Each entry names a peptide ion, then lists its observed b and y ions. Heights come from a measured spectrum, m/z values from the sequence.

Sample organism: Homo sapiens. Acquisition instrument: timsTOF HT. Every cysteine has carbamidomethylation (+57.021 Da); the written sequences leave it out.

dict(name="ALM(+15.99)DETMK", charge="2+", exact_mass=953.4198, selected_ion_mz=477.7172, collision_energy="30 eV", x=[623.27, 379.20, 770.31, 508.24, 883.39], int=[10000, 6709, 3154, 2281, 1879], ann=["y5", "y3", "y6", "y4", "y7"])

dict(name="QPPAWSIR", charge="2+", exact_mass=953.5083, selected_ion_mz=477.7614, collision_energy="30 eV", x=[561.31, 580.29, 632.35, 375.24, 729.40], int=[10000, 7979, 7383, 5000, 4285], ann=["y4", "b5", "y5", "y3", "y6"])

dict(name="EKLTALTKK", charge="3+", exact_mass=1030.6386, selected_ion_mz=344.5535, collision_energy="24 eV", x=[258.14, 489.34, 472.28, 560.38, 376.26, 661.42], int=[10000, 6729, 5093, 4819, 4182, 2817], ann=["b2", "y4", "b4", "y5", "y3", "y6"])

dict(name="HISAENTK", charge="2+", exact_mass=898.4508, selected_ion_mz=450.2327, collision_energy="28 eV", x=[338.18, 251.15, 762.40, 491.25, 538.26, 248.16, 562.28, 649.32, 652.30, 362.20], int=[10000, 6772, 4873, 4495, 4368, 4241, 3418, 2974, 2786, 2722], ann=["b3", "b2", "y7", "y4", "b5", "y2", "y5", "y6", "b6", "y3"])

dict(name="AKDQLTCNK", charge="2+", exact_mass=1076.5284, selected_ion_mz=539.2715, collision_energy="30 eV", x=[878.40, 522.23, 635.32, 657.36, 1006.50, 421.19, 315.17, 763.38, 556.31, 931.43, 261.16, 817.39, 443.22], int=[10000, 4546, 3704, 3284, 1582, 1414, 1094, 926, 909, 808, 724, 589, 488], ann=["y7", "y4", "y5", "b6", "y8", "y3", "b3", "y6", "b5", "b8", "y2", "b7", "b4"])

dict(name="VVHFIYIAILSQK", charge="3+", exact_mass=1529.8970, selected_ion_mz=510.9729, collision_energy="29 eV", x=[362.20, 483.27, 275.17, 336.20, 772.49, 588.37, 943.54, 759.42, 659.41, 596.36, 475.29], int=[10000, 7427, 5811, 5332, 5332, 5142, 4951, 4761, 4094, 2952, 2571], ann=["y3", "b4", "y2", "b3", "y7", "y5", "b8", "b6", "y6", "b5", "y4"])

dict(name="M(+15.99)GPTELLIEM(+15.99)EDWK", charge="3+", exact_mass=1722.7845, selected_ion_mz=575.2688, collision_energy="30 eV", x=[853.34, 427.17, 577.26, 758.38, 724.30, 871.46, 403.16, 532.21, 645.29, 661.32, 540.26, 966.42], int=[10000, 5908, 4429, 4429, 3757, 3623, 3354, 2617, 2617, 2483, 2349, 2214], ann=["y6", "y6++", "y4", "b7", "y5", "b8", "b4", "b5", "b6", "y10++", "y8++", "y7"])

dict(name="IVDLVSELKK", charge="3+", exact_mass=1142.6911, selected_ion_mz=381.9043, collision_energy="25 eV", x=[328.19, 275.21, 388.29, 703.43, 931.55, 517.33, 604.37, 816.52], int=[10000, 7700, 7300, 5698, 5601, 4099, 3501, 2900], ann=["b3", "y2", "y3", "y6", "y8", "y4", "y5", "y7"])

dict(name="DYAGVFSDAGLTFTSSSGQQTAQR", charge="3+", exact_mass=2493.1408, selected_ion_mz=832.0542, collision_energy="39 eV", x=[788.40, 962.47, 506.22, 407.16, 1049.50, 603.32, 279.10, 350.13, 1150.54, 481.74, 875.43, 1197.54, 394.70, 653.29, 475.26, 525.25, 731.38, 926.39, 1096.49, 994.97, 756.38, 784.89, 983.41, 921.43, 1108.53, 374.21, 366.19, 820.41, 1073.01, 303.18, 438.22, 740.33, 649.31, 699.83, 1445.66, 1398.66, 877.92, 1044.50, 575.78, 855.35, 1568.77, 1297.61, 1344.61], int=[10000, 8887, 6953, 6416, 5000, 4336, 3643, 3628, 2384, 1995, 1807, 1748, 1661, 1661, 1619, 1547, 1547, 1387, 1387, 1329, 1300, 1243, 1185, 1141, 1127, 1041, 1026, 1026, 1026, 997, 997, 983, 954, 939, 867, 824, 781, 766, 737, 693, 693, 607, 520], ann=["y7", "y9", "b5", "b4", "y10", "y5", "b2", "b3", "y11", "y9++", "y8", "b12", "y7++", "b6", "y4", "y10++", "y6", "b9", "b11", "y19++", "y14++", "y15++", "b10", "y18++", "y22++", "y3", "y6++", "y16++", "y21++", "y2", "y8++", "b7", "y12++", "y13++", "b14", "y13", "y17++", "y20++", "y11++", "b8", "y15", "y12", "b13"])

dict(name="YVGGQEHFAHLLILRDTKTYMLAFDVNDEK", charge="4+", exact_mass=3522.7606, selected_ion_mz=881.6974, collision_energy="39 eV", x=[276.16, 604.29, 789.92, 1199.64, 620.30, 563.76, 1040.06, 1050.51, 676.84, 866.39, 634.28, 1090.58, 771.34, 1086.55, 1030.01, 989.45, 320.16, 719.32, 1237.64, 263.14, 672.81, 918.41, 1344.61, 505.23, 505.24, 937.43, 976.01], int=[10000, 9570, 8887, 8887, 8716, 8120, 7861, 7349, 7178, 7178, 6665, 6069, 5898, 5557, 5215, 4614, 4443, 4443, 4272, 4016, 4016, 3931, 3760, 3503, 3333, 3076, 2649], ann=["y2", "y5", "b14++", "y20++", "b11++", "b10++", "b18++", "y9", "b12++", "y7", "b6", "b19++", "b7", "y18++", "y17++", "b9", "b3", "y6", "b21++", "b2", "y11++", "b8", "y11", "y4", "b5", "y8", "b17++"])

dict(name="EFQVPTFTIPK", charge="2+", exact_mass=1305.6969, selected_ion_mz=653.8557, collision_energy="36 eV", x=[803.47, 405.18, 902.53, 244.17, 1030.59, 706.41, 277.12, 601.30, 458.30, 1177.66, 504.25, 849.41, 605.37, 1063.55, 357.25, 950.46], int=[10000, 2554, 1627, 933, 828, 742, 621, 328, 293, 258, 219, 219, 207, 180, 164, 133], ann=["y7", "b3", "y8", "y2", "y9", "y6", "b2", "b5", "y4", "y10", "b4", "b7", "y5", "b9", "y3", "b8"])

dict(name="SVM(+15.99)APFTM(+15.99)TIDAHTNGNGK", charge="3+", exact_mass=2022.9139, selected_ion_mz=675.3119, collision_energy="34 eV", x=[810.38, 919.41, 334.14, 489.24, 798.39, 845.90, 564.28, 1127.54, 637.79, 399.70, 761.85, 688.32, 375.20, 1522.70, 1274.58, 913.41, 590.29, 457.21, 1026.50, 727.35], int=[10000, 8022, 6099, 5713, 5166, 4724, 4670, 4614, 4341, 3901, 3735, 3462, 2966, 2856, 2803, 2527, 2417, 2197, 1868, 1593], ann=["y15++", "y17++", "b3", "y5", "y8", "y16++", "y11++", "y11", "y12++", "y8++", "y14++", "y13++", "y4", "y14", "y12", "y9", "y6", "y9++", "y10", "y7"])